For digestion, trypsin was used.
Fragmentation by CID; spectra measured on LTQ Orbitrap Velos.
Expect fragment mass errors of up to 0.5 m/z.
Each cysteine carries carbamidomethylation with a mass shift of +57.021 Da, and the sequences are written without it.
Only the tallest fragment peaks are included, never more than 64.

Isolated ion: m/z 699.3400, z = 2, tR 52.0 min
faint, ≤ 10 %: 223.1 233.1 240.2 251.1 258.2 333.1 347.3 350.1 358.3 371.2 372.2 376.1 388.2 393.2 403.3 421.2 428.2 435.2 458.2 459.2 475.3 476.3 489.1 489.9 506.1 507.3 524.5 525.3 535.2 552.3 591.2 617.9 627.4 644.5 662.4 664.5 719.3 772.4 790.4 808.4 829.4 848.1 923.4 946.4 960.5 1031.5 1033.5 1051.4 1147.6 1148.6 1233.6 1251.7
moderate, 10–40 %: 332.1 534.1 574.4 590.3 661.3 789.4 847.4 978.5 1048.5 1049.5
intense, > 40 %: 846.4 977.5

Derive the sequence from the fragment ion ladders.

The uncharged mass of the precursor at m/z 699.3400 (2+) is 1396.665 Da.

The y ions, taken from the C-terminus, build up from water plus a proton (19.018):
y? 347.3: +328.3 = a stretch of undetermined residues
y? 475.3: +128.0 = K/Q
y? 590.3: +115.0 = D
y? 661.3: +71.0 = A
y? 789.4: +128.1 = K/Q
y? 846.4: +57.0 = G
y? 977.5: +131.1 = M
y? 1048.5: +71.0 = A
y? 1147.6: +99.1 = V
The gap from the last y ion to the whole peptide (MH+) is 250.1, which corresponds to possibly H + L/I, or S + Y

b ions: N-terminus first, starting mass one proton (1.007):
b2 251.1: +250.1 = possibly H + L/I, or S + Y
b3 350.1: +99.0 = V
b4 421.2: +71.1 = A
b5 552.3: +131.1 = M
b? 808.4: +256.1 = perhaps K/Q + K/Q
b? 923.4: +115.0 = D
b? 1051.4: +128.0 = K/Q
b? 1251.7: +200.3 = possibly A + E, or L/I + S, or T + V
From the last b ion to the whole peptide (MH+, less water): 128.0 = K/Q

These steps get as far as <gap 250.1>VAMG(K/Q)AD(K/Q)<gap 200.3>(K/Q), leaving the gaps open.

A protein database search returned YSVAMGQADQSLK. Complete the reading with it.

The gap of 250.1 is YS, calculated 250.095.
The gap of 200.3 is SL, calculated 200.116.
Peptide mass: 1396.666 Da (calculated).

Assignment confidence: almost certain
Peak assignments: 846.4 y8, 977.5 y9, 847.4 y8 13C, 1048.5 y10, 661.3 y6, 978.5 y9 13C, 574.4 y11 2+, 1049.5 y10 13C, 789.4 y7, 332.1 b3-H2O, 590.3 y5, 534.1 b5-H2O, 421.2 b4, 662.4 y6 13C, 475.3 y4, 829.4 y8-NH3, 1147.6 y11, 552.3 b5, 1051.4 b10, 458.2 y4-NH3, 347.3 y3, 1251.7 b12, 719.3 b7-H2O, 350.1 b3, 772.4 y7-NH3, 808.4 b8, 923.4 b9, 393.2 a4, 403.3 b4-H2O, 233.1 b2-H2O, 1148.6 y11 13C, 1233.6 b12-H2O, 960.5 y9-NH3, 251.1 b2, 223.1 a2